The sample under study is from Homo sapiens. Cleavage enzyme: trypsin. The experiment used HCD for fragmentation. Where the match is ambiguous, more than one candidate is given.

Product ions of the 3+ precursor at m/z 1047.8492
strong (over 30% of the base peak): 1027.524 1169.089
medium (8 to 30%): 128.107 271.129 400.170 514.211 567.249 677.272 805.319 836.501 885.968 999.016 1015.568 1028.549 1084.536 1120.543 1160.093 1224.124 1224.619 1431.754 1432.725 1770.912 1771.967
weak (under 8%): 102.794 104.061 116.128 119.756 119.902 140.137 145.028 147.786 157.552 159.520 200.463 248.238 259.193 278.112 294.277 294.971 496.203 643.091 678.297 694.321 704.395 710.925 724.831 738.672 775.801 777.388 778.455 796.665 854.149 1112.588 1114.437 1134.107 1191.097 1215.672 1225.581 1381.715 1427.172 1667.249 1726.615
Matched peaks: 1084.536: y8, 1431.754: y11, 1770.912: y14, 885.968: y14 2+, 999.016: y16 2+, 1027.524: y17 2+, 1169.089: y19 2+, 271.129: b2, 400.170: b3, 514.211: b4, 677.272: b5, 1160.093: y19-H2O 2+, 1224.124: y20-H2O 2+, 1224.619: y20-NH3 2+, 1427.172: y23-H2O 2+, 496.203: b4-H2O, 128.107: a1, 278.112: internal NY
Suggested sequence: [Acetyl]-LDENYQPWGPEPELPLHTLFFNTWR (fairly confident)
Formula: C149H205N35O41; Theoretical neutral mass: 3140.5032 Da; Precursor error: +7.2 ppm; Bond coverage: 10 of 24; Protein: Lactoperoxidase (LPO, P22079); Protein's organism: Homo sapiens; Observed mass: 3140.526 Da